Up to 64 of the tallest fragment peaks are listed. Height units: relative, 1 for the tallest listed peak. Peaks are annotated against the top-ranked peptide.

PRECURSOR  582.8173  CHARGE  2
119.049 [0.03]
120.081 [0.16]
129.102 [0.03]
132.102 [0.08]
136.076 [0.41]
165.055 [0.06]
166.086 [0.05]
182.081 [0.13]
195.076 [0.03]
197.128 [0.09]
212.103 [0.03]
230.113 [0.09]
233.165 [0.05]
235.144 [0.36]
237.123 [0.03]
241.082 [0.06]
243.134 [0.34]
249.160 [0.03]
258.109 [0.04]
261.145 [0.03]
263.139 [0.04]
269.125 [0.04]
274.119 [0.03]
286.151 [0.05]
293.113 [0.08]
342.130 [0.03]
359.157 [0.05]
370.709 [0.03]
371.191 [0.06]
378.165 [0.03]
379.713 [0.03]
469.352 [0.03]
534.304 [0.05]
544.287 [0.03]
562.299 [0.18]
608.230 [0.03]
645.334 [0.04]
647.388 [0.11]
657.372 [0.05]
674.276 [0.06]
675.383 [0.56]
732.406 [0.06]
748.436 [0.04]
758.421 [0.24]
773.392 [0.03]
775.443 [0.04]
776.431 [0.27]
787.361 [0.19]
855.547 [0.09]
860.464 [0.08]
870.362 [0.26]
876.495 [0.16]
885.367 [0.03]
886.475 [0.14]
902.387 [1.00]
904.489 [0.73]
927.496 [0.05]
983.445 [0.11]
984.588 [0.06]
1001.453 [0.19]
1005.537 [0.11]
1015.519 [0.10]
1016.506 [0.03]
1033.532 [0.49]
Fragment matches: 132.102 y1 | 261.145 y2 | 286.151 b2 | 562.299 b4 | 675.383 b5 | 776.431 b6 | 904.489 b7 | 1033.532 b8 | 243.134 y2-H2O | 371.191 y3-H2O | 269.125 b2-NH3 | 544.287 b4-H2O | 657.372 b5-H2O | 758.421 b6-H2O | 379.713 b6-H2O 2+ | 886.475 b7-H2O | 1015.519 b8-H2O | 1016.506 b8-NH3 | 534.304 a4 | 647.388 a5 | 748.436 a6 | 876.495 a7 | 1005.537 a8 | 212.103 internal TQ-H2O | 230.113 internal TQ | 258.109 internal QE | 359.157 internal TQE | 136.076 immonium Y
Candidate peptides:
  ERYLLTQEL: near certain, 99%
PTMs: none | Calculated monoisotopic mass: 1163.6186 Da | Backbone bonds with an ion: 6 of 8 | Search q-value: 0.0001 | Protein's organism: Homo sapiens | Neutral mass: 1163.620 Da | Order not shown by the fragments: E1-R2, Y3-L4

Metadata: The sample was prepared from Homo sapiens. Conditions of this sample: material: primary tumor tissue (colon); clinical group: colorectal adenocarcinoma; extract: HLA class I peptides (W6/32 immunoprecipitation). There was no protease digestion in this experiment. Spectra were acquired on Orbitrap Ascend.